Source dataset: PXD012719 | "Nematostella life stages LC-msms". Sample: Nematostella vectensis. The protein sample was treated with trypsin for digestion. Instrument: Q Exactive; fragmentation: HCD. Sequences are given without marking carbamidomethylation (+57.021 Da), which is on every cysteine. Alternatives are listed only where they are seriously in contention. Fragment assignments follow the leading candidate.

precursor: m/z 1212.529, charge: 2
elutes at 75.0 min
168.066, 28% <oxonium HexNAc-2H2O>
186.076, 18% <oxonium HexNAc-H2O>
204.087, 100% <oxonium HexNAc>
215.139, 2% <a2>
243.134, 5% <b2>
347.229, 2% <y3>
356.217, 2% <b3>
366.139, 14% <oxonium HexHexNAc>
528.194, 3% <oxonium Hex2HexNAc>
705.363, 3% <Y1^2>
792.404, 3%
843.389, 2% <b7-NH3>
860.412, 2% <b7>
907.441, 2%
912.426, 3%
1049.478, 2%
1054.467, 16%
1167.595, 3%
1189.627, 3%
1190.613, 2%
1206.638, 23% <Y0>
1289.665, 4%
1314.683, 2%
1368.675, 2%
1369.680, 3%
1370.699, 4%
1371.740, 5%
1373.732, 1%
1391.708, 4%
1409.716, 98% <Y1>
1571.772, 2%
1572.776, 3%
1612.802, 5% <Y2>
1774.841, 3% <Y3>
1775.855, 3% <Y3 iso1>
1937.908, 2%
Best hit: LELFDN(HexNAc2Hex5)QSIK with an M+1 precursor
Match confidence: 90%
Modified residues: an N-glycan of composition HexNAc2Hex5 on N6 | Intensity explained: 83% | Protein: Vitellogenin (NEMVEDRAFT_v1g205229, A7S177) | Location: 1327-1336 | Protein's organism: Nematostella vectensis | Precursor neutral mass: 2423.043 Da (M+1 peak) | Order not fixed by the main ion series: L1-E2, F4-Q7, S8-K10